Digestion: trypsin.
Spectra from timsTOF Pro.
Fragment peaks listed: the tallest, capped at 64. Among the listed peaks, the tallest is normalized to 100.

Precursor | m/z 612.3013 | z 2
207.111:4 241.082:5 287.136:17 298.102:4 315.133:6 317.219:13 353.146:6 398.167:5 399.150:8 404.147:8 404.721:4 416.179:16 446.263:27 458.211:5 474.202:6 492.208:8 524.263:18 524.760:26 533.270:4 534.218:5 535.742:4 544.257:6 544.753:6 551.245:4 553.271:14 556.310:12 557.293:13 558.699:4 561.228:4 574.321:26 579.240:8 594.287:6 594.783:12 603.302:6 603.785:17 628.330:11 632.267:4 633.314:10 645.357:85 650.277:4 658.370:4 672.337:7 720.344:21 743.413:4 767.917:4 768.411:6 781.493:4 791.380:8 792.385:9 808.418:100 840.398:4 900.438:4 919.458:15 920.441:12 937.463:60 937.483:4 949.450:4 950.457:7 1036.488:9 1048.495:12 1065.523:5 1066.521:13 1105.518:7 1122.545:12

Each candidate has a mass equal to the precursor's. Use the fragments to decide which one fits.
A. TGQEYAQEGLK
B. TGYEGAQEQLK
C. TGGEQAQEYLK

Answer: A
Counting the matched b and y ions gives 13 for A, 5 for B and 3 for C.

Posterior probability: 99%
Peak identities: b3 287.136; internal GQE 315.133; y3 317.219; b4-H2O 398.167; b4-NH3 399.150; b4 416.179; y4 446.263; internal QEYA 492.208; y9-H2O²⁺ 524.263; y9²⁺ 533.270; a5 551.245; y5-H2O 556.310; y5-NH3 557.293; b5-H2O 561.228; y5 574.321; b5 579.240; p-H2O²⁺ 603.302; p-NH3²⁺ 603.785; y6-NH3 628.330; b6-H2O 632.267; y6 645.357; b6 650.277; y7 808.418; y8-H2O 919.458; y8-NH3 920.441; y8 937.463; y9-NH3 1048.495; y9 1065.523; y10-NH3 1105.518; y10 1122.545